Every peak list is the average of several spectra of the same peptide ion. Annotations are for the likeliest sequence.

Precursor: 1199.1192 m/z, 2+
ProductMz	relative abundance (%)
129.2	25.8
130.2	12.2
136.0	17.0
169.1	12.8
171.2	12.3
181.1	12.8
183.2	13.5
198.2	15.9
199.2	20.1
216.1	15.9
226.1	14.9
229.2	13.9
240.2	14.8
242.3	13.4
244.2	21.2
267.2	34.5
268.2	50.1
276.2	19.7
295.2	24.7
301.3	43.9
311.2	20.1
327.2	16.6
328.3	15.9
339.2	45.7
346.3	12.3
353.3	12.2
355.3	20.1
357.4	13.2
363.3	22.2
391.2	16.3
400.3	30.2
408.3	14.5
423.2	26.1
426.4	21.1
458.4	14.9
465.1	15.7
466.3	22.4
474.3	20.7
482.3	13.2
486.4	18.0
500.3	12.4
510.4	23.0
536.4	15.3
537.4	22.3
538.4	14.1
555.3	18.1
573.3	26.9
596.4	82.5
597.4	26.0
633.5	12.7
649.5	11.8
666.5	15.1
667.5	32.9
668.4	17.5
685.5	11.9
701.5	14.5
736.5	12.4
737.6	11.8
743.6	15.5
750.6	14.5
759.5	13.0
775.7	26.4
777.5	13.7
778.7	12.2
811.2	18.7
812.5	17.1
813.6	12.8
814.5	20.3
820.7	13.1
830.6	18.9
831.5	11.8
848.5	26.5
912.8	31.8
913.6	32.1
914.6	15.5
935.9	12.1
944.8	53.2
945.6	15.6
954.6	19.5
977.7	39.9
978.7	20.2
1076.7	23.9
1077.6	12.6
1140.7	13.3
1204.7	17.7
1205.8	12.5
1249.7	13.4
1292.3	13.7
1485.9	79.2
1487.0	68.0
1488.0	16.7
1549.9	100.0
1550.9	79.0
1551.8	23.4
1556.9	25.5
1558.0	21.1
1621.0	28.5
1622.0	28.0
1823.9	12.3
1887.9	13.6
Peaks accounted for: y2 = 244.2; y3 = 301.3; y4 = 400.3; y6 = 596.4; y7 = 667.5; y8 = 814.5; y9 = 977.7; y10 = 1076.7; y11 = 1204.7; y14 = 1549.9; y14++ = 775.7; y15 = 1621.0; y15++ = 811.2; y18 = 1887.9; y18++ = 944.8; b2 = 295.2; b3 = 423.2; b4 = 510.4; b7 = 777.5; b8 = 848.5; b9 = 945.6; y1-H2O = 129.2; y7-H2O = 649.5; b7-H2O = 759.5; a2 = 267.2; a4 = 482.3; y6 isotope = 597.4; y7 isotope = 668.4; y9 isotope = 978.7; y10 isotope = 1077.6; y11 isotope = 1205.8; y14 isotope = 1550.9; y15 isotope = 1622.0
Matches:
#1 FFQSPGLAPTFQVYM(ox)APVVGPK [99%]
Formula: C115H169N25O29S
Calculated mass: 2396.2239 Da
Bonds covered: 15 of 21
Order not shown by the fragments: P5-L7, T10-F11, P17-V18, P21-K22

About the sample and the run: Source species: Zea mays. These are HCD spectra. Fragment m/z values are accurate only to about 0.5.